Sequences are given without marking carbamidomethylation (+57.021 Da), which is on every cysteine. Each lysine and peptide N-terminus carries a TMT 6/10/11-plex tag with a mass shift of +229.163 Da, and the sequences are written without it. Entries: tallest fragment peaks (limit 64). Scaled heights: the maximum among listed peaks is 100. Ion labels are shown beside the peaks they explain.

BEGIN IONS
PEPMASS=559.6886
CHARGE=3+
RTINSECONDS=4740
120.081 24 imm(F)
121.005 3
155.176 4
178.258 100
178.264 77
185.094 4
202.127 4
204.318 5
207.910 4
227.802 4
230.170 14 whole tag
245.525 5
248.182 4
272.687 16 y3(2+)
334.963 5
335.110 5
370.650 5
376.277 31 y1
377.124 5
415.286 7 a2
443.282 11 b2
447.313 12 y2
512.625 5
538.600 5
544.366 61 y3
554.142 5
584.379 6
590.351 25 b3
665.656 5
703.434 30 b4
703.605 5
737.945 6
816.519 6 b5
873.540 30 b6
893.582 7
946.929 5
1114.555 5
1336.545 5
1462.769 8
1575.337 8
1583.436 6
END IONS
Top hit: NVFLLGFIPAK 99%
Modifications: only the fixed ones
Precursor mass error: +0.5 ppm
Matched intensity: 46%
Cleavages seen: 8 of 10
Precursor neutral mass: 1676.044 Da

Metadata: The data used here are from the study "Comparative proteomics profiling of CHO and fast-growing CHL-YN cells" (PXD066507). The sample was taken from Cricetulus griseus. Experimental condition: tmt channels: CHO-K1-IgG cells, CHL-YN-IgG cells, lung tissue (triplicates); fraction: 23. The proteins underwent trypsin digestion. The peptide ions were fragmented by HCD; the mass spectrometer was Orbitrap Fusion Lumos.